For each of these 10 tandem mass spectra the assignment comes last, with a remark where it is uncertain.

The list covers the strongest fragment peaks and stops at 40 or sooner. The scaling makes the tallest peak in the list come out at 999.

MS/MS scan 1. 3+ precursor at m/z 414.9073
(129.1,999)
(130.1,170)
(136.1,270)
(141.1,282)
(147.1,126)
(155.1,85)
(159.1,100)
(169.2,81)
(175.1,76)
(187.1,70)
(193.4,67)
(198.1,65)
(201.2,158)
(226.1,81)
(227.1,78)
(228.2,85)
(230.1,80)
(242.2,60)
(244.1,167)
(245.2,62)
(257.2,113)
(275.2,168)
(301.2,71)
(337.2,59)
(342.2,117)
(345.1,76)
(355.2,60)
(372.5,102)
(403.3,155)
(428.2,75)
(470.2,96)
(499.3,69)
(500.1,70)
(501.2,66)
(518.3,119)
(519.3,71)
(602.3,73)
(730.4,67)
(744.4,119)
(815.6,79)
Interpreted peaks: y1 147.1, y2 275.2, y3 403.3, y6 744.4, y7 815.6, b3 428.2, b4 499.3, y1-H2O 129.1, y2-H2O 257.2, b6-H2O^2 355.2
Candidate: [+42.0106]-KEQADIIKQK
Probability correct: 50%
Competing matches: K[+42.0106]EQADIIKQK [45%]

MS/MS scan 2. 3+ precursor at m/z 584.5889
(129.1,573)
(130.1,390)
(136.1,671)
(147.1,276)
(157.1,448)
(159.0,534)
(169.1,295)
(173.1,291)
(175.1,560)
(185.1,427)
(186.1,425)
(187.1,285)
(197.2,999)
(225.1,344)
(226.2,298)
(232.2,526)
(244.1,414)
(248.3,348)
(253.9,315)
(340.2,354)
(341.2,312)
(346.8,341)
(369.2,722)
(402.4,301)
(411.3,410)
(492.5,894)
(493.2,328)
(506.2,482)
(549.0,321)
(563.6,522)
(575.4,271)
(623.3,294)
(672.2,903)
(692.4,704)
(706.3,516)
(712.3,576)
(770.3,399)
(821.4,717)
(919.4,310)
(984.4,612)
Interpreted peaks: y1 175.1, y2 232.2, y3 369.2, y3^2 185.1, y4 506.2, y6 692.4, y6^2 346.8, y7 821.4, y7^2 411.3, y8 984.4, b2 225.1, b3 340.2, y1-H2O 157.1, a2 197.2, immonium Y 136.1, immonium W 159.0
Candidate: [-17.0265]-QIDQNWYEGEHHGR
Probability correct: 99%

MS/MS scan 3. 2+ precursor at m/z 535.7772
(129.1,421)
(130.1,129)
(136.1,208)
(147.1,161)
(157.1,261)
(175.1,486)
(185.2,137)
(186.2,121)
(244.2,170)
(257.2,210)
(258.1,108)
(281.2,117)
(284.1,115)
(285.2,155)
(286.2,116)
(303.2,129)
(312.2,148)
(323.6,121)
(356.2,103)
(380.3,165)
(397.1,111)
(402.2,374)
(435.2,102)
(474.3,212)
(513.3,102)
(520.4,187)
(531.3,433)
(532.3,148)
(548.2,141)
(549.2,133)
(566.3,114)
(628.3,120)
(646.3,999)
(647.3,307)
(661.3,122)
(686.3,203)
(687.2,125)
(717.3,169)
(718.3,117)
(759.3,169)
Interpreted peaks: y1 175.1, y2 303.2, y3 402.2, y4 531.3, y5 646.3, y5^2 323.6, y6 759.3, y6^2 380.3, b3 312.2, y1-H2O 157.1, y2-H2O 285.2, y4-H2O 513.3, y5-H2O 628.3, a3 284.1, y4 isotope 532.3, y5 isotope 647.3
Candidate: [-17.0265]-QEAIDEVKR
Probability correct: 99%

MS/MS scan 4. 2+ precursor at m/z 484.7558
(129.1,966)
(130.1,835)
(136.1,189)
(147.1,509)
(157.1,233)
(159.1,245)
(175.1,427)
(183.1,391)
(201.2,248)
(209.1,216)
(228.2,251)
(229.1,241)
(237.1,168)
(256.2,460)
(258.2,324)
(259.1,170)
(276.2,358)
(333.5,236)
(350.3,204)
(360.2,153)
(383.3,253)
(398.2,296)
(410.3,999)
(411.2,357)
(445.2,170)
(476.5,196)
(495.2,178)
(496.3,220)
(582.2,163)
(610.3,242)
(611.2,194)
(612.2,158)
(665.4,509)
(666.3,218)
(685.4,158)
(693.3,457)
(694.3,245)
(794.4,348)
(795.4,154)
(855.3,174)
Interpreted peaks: y2 276.2, y4 496.3, y6 794.4, b2 175.1, b6 693.3, y1-H2O 129.1, b2-H2O 157.1, y1 or a2 147.1, immonium Y 136.1, b6 isotope 694.3, y6 isotope 795.4
Candidate: SSKK[+42.0106]YGEK
Probability correct: 98%

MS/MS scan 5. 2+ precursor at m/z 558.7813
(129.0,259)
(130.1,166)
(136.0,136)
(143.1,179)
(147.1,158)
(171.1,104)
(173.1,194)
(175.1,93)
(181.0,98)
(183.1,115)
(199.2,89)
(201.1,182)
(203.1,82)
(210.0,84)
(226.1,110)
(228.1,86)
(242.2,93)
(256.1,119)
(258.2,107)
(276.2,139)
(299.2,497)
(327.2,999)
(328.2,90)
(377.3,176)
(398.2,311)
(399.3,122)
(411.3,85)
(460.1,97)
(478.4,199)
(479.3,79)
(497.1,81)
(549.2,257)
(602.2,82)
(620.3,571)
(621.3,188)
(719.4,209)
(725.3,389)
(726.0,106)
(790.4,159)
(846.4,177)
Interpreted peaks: y1 147.1, y2 276.2, y3 377.3, y4 478.4, y5 549.2, y6 620.3, y7 719.4, y8 790.4, b2 199.2, b3 256.1, b4 327.2, b5 398.2, b6 497.1, y1-H2O 129.0, y2-H2O 258.2, b2-H2O 181.0, a2 171.1, a3 228.1, a4 299.2
Candidate: [-17.0265]-QSGAAVAATTEK
Probability correct: 99%

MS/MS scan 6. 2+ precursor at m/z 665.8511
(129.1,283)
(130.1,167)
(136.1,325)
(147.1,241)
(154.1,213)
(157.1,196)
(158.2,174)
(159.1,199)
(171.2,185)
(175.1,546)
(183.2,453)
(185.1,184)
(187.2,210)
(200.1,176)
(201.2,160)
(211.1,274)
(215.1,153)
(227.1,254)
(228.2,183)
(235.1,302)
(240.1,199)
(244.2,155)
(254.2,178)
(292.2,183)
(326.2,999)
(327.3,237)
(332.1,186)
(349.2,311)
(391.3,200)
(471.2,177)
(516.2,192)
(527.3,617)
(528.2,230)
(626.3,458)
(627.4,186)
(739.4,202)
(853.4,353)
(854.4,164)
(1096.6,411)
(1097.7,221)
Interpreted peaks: y1 175.1, y5 527.3, y6 626.3, y7 739.4, y8 853.4, y10 1096.6, b2 235.1, b3 292.2, y1-H2O 157.1, immonium W 159.1, y5 isotope 528.2, y6 isotope 627.4, y8 isotope 854.4, y10 isotope 1097.7
Candidate: SM[+15.9949]GWNLVGPVVR
Probability correct: 99%

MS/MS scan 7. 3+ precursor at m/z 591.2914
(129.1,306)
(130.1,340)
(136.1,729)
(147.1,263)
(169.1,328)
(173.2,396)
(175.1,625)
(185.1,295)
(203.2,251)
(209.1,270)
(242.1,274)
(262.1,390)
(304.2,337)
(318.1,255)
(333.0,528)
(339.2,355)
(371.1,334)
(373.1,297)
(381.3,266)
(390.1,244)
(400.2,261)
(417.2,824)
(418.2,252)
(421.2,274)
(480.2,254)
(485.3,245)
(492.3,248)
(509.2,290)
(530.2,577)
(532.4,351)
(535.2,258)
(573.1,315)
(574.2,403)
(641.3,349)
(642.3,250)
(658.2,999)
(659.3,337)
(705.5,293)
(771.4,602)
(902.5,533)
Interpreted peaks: y1 175.1, y2 304.2, y3 417.2, y3^2 209.1, y4 530.2, y5 658.2, y6 771.4, y7 902.5, b2 262.1, b3 333.0, b4 480.2, y3-NH3 400.2, b9-H2O^2 492.3, y3 isotope 418.2, y5 isotope 659.3
Candidate: M[+15.9949]NAFSGVM[+15.9949]MLQLLER
Probability correct: 95%

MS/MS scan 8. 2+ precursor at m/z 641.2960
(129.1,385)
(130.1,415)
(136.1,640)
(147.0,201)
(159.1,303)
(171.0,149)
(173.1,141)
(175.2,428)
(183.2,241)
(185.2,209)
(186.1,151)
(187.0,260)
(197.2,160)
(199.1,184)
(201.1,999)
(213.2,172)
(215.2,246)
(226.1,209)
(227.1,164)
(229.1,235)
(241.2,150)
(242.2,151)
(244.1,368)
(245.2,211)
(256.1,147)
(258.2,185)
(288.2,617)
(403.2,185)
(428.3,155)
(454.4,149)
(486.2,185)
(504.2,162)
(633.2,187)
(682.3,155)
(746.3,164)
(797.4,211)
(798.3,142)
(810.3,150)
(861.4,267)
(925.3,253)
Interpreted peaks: y1 175.2, y2 288.2, y3 403.2, y6 810.3, y7 925.3, b2 229.1, b7-H2O 861.4, a2 201.1
Candidate: DLQDLM[+15.9949]M[+15.9949]DLR
Probability correct: 99%

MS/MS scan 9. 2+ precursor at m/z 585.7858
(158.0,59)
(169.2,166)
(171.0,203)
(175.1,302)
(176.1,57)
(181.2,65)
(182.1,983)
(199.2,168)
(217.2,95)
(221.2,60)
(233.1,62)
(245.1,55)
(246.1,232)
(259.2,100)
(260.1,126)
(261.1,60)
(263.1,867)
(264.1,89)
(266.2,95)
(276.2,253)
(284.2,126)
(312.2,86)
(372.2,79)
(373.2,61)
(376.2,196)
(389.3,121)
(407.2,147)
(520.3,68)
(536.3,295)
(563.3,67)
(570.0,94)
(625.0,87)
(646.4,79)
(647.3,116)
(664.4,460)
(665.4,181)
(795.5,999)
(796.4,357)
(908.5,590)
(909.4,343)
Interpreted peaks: y1 175.1, y2 276.2, y3 389.3, y4 536.3, y5 664.4, y6 795.5, y7 908.5, b2 263.1, b3 376.2, y1-NH3 158.0, y2-NH3 259.2, y3-NH3 372.2, y5-H2O 646.4, y5-NH3 647.3, b2-H2O 245.1, b2-NH3 246.1, y5 isotope 665.4, y6 isotope 796.4, y7 isotope 909.4
Candidate: DM[+15.9949]IMQFITR
Probability correct: 99%

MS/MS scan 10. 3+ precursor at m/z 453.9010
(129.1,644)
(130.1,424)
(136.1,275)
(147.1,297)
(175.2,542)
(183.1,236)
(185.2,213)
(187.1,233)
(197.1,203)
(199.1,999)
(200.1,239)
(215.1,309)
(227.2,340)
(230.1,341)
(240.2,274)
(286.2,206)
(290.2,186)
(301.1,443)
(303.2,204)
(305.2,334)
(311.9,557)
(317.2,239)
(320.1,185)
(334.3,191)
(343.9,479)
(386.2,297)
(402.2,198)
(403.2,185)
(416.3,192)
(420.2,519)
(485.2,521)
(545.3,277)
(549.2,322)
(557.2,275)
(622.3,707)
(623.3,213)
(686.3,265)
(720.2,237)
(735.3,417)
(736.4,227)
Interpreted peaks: no assignments
Candidate: unknown

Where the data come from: This one is from Mus musculus. Measurements were performed with Orbitrap Fusion Lumos as the instrument. Expect fragment mass errors of up to 0.5 m/z.